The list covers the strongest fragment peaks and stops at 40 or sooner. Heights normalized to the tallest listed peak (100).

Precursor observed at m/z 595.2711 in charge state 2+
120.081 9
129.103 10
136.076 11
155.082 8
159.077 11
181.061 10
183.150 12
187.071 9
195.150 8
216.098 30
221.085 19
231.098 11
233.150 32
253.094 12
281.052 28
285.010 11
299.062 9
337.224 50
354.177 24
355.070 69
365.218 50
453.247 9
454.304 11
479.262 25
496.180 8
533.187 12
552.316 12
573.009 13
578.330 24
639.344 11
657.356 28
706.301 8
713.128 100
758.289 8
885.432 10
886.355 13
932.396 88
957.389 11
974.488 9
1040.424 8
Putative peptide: SQDDSPGAQATL
Certainty: 90%
Modifications: none; Elemental formula: C47H76N14O22; Precursor error: +1.5 ppm; Share of listed intensity explained: 18%; Backbone bonds with an ion: 5 of 11; Measured neutral mass: 1188.528 Da
Fragment matches: b2 = 216.098; y2 = 233.150; b5 = 533.187; y7-H2O = 639.344; y7 = 657.356; b8 = 758.289; b9 = 886.355; b10 = 957.389; b11-H2O = 1040.424

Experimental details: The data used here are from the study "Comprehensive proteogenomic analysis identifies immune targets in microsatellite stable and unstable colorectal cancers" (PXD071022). Sample source (organism): Homo sapiens. Recorded for this sample: material: primary tumor tissue (colon); clinical group: colorectal adenocarcinoma; extract: HLA class I peptides (W6/32 immunoprecipitation). No digest: the peptides were measured without adding a protease. Tandem mass spectra were obtained on Orbitrap Ascend.